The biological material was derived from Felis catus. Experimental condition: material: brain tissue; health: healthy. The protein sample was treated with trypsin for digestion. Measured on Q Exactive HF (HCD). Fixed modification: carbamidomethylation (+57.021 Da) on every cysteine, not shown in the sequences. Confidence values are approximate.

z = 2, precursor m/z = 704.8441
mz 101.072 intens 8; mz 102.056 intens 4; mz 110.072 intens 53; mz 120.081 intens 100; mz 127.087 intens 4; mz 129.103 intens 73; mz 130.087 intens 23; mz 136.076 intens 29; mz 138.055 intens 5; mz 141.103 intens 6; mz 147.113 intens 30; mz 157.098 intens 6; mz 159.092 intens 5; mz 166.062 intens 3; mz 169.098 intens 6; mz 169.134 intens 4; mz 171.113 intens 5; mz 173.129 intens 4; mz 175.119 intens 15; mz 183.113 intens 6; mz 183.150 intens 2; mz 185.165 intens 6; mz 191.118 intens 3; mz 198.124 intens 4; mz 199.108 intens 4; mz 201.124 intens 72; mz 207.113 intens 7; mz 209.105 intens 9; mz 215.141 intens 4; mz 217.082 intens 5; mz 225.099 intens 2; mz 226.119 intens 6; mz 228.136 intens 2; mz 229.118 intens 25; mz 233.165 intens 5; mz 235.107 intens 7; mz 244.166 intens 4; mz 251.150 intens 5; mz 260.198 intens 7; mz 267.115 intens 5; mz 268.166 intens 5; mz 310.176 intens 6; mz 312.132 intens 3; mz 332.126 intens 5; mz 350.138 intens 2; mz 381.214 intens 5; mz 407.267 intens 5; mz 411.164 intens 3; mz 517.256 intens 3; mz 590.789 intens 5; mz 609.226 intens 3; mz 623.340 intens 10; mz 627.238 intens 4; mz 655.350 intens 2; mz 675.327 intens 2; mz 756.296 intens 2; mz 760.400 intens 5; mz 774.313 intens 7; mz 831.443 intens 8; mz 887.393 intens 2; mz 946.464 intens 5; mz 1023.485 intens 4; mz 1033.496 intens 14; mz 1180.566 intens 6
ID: DLFSDAHSEFLK
ID confidence: confident, 99%
Calculated monoisotopic mass: 1407.6670 Da
Bond coverage: 9 of 11
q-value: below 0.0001
Protein: Protein disulfide-isomerase (PDIA3, A0ABI8ACP4)
Peak assignments:
mz,ion
102.056,imm. E
110.072,imm. H
120.081,imm. F
129.103,y(1)-H2O
130.087,y(1)-NH3
147.113,y(1)
201.124,a(2)
207.113,int FS-CO
209.105,int AH
217.082,int SE
225.099,int HS
229.118,b(2)
235.107,int FS
260.198,y(2)
332.126,int FSD-H2O
350.138,int FSD
407.267,y(3)
411.164,int SDAH
517.256,y(9)++
590.789,y(10)++
623.340,y(5)
760.400,y(6)
831.443,y(7)
946.464,y(8)
1033.496,y(9)
1180.566,y(10)